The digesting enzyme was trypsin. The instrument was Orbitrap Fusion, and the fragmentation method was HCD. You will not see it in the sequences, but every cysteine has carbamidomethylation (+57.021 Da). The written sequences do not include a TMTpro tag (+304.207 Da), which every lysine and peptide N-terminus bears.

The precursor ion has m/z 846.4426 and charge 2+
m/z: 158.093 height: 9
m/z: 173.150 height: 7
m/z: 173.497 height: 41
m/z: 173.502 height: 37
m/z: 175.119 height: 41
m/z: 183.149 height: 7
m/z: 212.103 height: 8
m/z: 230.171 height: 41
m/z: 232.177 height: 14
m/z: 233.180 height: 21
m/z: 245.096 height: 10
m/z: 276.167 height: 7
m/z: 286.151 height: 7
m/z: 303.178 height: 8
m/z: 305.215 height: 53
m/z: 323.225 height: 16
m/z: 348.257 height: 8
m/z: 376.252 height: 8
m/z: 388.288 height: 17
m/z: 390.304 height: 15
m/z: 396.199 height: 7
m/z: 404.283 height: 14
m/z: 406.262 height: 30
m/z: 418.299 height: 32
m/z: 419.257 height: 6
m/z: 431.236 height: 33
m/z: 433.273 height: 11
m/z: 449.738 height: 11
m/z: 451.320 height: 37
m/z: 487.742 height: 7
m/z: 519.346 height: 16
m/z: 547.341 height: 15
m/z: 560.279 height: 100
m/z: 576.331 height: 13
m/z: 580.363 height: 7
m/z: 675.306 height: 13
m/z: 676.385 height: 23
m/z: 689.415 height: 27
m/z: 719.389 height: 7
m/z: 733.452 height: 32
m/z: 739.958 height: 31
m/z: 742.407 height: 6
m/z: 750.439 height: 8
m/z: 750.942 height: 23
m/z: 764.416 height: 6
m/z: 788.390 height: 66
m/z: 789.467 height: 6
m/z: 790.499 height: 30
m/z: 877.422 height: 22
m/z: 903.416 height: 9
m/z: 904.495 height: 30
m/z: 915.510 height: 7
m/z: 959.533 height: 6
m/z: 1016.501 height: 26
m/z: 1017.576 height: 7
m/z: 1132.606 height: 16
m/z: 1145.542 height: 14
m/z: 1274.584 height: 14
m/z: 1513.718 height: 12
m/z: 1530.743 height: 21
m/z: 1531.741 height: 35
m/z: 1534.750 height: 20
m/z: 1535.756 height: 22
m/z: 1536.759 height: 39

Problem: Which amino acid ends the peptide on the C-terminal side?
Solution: Arginine, written R.

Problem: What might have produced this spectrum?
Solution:
  LEELDLDEQQR, probability 0.99

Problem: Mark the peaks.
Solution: y4 at 560.279, y6 at 788.390, tag ion at 305.215, y1 at 175.119, y3 at 431.236, b1 at 418.299, b5 at 904.495, y8 at 1016.501, b3 at 676.385, a2 at 519.346, b7 at 1132.606, b2 at 547.341, a1 at 390.304, y9 at 1145.542, y10 at 1274.584, y5 at 675.306, y7 at 903.416, y1-17 at 158.093, y2 at 303.178, b6 at 1017.576, y2-17 at 286.151, b4 at 789.467

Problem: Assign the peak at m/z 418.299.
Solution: m/z 418.299 is due to b1, that is, the first residue (L), charge 1+.

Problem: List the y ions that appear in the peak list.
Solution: y1, y2, y3, y4, y5, y6, y7, y8, y9 and y10.